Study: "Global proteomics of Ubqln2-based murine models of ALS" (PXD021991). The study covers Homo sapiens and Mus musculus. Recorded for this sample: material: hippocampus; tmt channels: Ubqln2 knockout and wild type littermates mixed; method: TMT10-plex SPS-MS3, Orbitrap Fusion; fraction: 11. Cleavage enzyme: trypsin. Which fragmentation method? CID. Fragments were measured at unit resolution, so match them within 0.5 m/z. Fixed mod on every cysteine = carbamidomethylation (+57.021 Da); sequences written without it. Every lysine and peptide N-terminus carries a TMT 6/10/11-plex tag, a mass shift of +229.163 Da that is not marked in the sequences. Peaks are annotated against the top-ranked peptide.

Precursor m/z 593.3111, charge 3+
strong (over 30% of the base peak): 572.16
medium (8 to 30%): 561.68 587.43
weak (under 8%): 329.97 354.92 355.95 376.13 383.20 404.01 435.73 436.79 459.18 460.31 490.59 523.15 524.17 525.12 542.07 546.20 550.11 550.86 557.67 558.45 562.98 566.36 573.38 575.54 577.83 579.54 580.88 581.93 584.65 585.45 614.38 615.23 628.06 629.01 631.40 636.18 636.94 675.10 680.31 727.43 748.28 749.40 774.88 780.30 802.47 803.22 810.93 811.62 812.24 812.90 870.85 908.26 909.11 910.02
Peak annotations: 376.13 y1; 523.15 y2; 636.18 y3; 435.73 y5++; 908.26 b6; 572.16 b8++; 587.43 precursor-H2O+++; 909.11 b6 M+1
ID: TVSCACPHLM[+15.9949]K
ID confidence: 90%
Other possibilities: nothing close
Modifications: oxidation on M10
Calculated monoisotopic mass: 1776.9091 Da
Intensity explained: 58%
Backbone bonds with an ion: 4 of 10
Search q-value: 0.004
Precursor neutral mass: 1776.911 Da
Order not shown by the fragments: T1-C6, P7-H8